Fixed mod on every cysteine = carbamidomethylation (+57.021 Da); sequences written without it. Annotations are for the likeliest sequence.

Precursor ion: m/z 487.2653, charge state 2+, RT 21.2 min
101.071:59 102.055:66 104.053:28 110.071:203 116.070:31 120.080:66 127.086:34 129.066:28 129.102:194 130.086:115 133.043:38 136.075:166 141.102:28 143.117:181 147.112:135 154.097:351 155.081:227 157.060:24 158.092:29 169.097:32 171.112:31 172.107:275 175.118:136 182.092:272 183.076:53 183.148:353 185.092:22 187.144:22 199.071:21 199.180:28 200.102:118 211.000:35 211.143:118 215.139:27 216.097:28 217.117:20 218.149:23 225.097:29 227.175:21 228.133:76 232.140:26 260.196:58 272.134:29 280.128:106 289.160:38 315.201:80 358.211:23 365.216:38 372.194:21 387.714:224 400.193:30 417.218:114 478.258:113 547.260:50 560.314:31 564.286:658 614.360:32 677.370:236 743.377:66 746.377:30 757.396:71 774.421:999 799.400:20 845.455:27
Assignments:
- y1 +R, 175.118
- y2 +N, 289.160
- y3 +Q, 417.218
- y4 +F, 564.286
- y5 +I, 677.370
- y6 +P, 774.421
- y6^2, 387.714
- y7 +A, 845.455
- b2 +QA, 200.102
- b7, 799.400
- y1-NH3, 158.092
- y2-NH3, 272.134
- y3-NH3, 400.193
- y4-NH3, 547.260
- y6-NH3, 757.396
- b2-H2O, 182.092
- b2-NH3, 183.076
- b3-NH3, 280.128
- a1, 101.071
- a2, 172.107
- prec-H2O^2, 478.258
- internal AP-CO, 141.102
- internal AP, 169.097
- internal PI-CO, 183.148
- internal PI, 211.143
- internal PIF, 358.211
- imm F, 120.080
Putative peptide: QAPIFQNR
Probability: 0.99
Next best: none
Elemental formula: C43H68N14O12; Monoisotopic mass: 972.5141 Da; Share of listed intensity explained: 62%; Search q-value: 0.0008; Protein match: Small ribosomal subunit protein uS17 (LOC116298382, A0A6P8ICF9); Residues: 12-19; Measured neutral mass: 972.516 Da; Order not fixed by the main ion series: none

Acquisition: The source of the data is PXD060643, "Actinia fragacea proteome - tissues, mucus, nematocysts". The sample was obtained from Actinia fragacea. Sample conditions: extract: SDT buffer protein extract, trypsin digest. The proteins were cleaved with trypsin. Note that the instrument was Q Exactive HF.